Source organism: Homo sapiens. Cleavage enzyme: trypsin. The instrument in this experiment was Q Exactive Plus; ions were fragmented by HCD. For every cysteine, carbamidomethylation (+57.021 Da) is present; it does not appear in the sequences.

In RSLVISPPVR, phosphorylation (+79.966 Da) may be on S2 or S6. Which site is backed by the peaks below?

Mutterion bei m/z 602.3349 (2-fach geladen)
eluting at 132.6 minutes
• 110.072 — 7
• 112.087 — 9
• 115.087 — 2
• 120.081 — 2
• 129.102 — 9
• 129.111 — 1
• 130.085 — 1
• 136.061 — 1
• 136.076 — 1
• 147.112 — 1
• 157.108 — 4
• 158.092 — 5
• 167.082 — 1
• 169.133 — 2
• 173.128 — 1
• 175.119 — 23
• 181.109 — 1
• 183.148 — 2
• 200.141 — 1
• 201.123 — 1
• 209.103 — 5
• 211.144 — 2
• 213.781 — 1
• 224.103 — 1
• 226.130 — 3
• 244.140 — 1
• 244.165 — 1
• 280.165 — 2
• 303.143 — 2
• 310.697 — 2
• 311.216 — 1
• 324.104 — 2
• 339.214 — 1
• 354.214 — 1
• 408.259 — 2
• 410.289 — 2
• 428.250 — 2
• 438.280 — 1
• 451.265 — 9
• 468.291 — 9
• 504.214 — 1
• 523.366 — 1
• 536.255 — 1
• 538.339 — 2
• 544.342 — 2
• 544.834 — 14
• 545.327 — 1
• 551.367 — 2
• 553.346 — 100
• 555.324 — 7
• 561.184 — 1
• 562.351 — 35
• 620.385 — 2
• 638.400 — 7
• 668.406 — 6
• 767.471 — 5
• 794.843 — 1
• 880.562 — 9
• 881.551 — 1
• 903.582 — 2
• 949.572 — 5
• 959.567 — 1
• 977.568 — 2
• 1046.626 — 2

The modification is located at S2, i.e. RS[+79.9663]LVISPPVR. The evidence from y(5) at 555.324, y(6) at 668.406 and y(8) at 880.562 fits S2 and not S6.

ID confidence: almost certain
Marked peaks:
mz,ion
112.09,imm R-NH3
129.11,a(1)
157.11,y(1)-H2O
158.09,y(1)-NH3
173.13,internal-IS-CO
175.12,y(1)
201.12,internal-IS
226.13,b(2)-H3PO4
324.10,b(2)
339.21,b(3)-H3PO4
354.21,y(3)-NH3
438.28,b(4)-H3PO4
451.27,y(4)-NH3
468.29,y(4)
536.26,b(4)
551.37,b(5)-H3PO4
553.35,p-H3PO4^2+
555.32,y(5)
638.40,b(6)-H3PO4
668.41,y(6)
767.47,y(7)
880.56,y(8)
949.57,y(9)-H3PO4